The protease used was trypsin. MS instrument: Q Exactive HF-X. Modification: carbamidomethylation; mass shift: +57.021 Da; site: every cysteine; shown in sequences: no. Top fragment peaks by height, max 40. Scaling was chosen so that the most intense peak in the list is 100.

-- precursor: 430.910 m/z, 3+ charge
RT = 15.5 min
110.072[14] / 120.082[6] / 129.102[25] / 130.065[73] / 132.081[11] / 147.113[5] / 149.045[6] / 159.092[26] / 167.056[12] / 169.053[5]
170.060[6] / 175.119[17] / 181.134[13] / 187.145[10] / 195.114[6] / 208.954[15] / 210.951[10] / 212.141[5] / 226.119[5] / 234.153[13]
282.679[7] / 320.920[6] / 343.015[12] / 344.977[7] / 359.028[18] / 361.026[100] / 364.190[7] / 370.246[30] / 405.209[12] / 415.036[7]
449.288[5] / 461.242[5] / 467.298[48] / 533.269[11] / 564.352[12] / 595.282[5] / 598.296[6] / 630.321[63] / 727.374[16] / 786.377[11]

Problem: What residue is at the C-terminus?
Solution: Arginine, R.

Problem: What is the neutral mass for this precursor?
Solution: First m/z − 1.00728, then × 3: 1289.708 Da.

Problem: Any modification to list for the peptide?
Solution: No modifications to list.

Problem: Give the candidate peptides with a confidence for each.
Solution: KIQPPPPQTER
Est. probability: 0.99

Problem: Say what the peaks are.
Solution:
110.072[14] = none / 120.082[6] = none / 129.102[25] = none / 130.065[73] = none / 132.081[11] = none / 147.113[5] = none / 149.045[6] = none / 159.092[26] = none / 167.056[12] = none / 169.053[5] = none
170.060[6] = none / 175.119[17] = y1 / 181.134[13] = none / 187.145[10] = none / 195.114[6] = none / 208.954[15] = none / 210.951[10] = none / 212.141[5] = none / 226.119[5] = none / 234.153[13] = b4^2+
282.679[7] = b5^2+ / 320.920[6] = none / 343.015[12] = none / 344.977[7] = none / 359.028[18] = none / 361.026[100] = none / 364.190[7] = y6^2+ / 370.246[30] = b3 / 405.209[12] = y3 / 415.036[7] = none
449.288[5] = b4-H2O / 461.242[5] = y8^2+ / 467.298[48] = b4 / 533.269[11] = y4 / 564.352[12] = b5 / 595.282[5] = none / 598.296[6] = none / 630.321[63] = y5 / 727.374[16] = y6 / 786.377[11] = none